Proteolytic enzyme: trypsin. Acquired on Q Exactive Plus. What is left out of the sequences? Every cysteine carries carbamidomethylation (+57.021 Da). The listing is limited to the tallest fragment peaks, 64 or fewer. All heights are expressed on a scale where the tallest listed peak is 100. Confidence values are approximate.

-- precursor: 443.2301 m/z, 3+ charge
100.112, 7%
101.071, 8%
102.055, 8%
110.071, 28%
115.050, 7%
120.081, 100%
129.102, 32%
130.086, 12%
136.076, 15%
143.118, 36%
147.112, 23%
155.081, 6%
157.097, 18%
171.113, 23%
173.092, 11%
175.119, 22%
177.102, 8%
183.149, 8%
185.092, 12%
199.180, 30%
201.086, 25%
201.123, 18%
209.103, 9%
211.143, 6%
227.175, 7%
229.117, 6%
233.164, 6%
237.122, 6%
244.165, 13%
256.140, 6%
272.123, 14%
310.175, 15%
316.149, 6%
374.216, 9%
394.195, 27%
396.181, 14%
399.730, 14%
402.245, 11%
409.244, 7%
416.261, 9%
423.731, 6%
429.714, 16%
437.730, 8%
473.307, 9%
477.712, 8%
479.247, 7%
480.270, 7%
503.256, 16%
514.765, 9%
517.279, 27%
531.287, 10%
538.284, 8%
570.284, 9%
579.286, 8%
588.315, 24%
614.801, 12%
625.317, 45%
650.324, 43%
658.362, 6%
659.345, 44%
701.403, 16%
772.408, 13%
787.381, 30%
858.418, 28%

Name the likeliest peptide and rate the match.
VAEAVAHFEAQR [secure, 99%]

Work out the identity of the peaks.
immonium F	120.081
y(5)	650.324
a(2)	143.118
y(6)	787.381
y(7)	858.418
immonium H	110.071
y(6)^2	394.195
int. AE	201.086
b(2)	171.113
y(1)	175.119
y(7)^2	429.714
y(4)	503.256
int. AEA	272.123
y(11)^2	614.801
int. AE-CO	173.092
int. AH	209.103
y(10)-H2O^2	570.284
y(9)^2	514.765
y(3)	374.216
immonium Q	101.071
immonium E	102.055
y(10)^2	579.286
y(8)^2	479.247